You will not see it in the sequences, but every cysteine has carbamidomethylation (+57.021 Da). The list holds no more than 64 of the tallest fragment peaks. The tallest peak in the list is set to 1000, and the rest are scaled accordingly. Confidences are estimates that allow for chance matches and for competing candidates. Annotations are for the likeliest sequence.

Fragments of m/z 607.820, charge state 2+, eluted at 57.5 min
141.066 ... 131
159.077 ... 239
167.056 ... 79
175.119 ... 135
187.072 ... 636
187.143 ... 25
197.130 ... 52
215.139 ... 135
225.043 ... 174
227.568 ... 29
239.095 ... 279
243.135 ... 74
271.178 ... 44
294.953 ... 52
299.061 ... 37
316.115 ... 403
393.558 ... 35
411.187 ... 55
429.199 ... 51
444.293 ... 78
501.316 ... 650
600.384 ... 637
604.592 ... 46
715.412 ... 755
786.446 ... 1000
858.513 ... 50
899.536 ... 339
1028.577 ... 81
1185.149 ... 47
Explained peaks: 159.077 a2+ | 175.119 y1+ | 187.072 b2+ | 215.139 int(EL-CO) | 243.135 int(EL) | 271.178 y2-NH3+ | 316.115 b3+ | 411.187 b4-H2O+ | 429.199 b4+ | 444.293 y4+ | 501.316 y5+ | 600.384 y6+ | 715.412 y7+ | 786.446 y8+ | 899.536 y9+ | 1028.577 y10+
Rank 1: GEELADVGGVLR (90%)
Formula: C51H87N15O19 | Matched intensity: 84% | Backbone bonds with an ion: 8 of 11 | From protein: Scavenger receptor class A member 5 (SCARA5, Q6ZMJ2) | Location: 217-228 | Organism: Homo sapiens | Neutral mass: 1213.625 Da | Order not fixed by the main ion series: G1-E2, G9-L11

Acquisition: Species sampled: Homo sapiens. Fragmentation = HCD.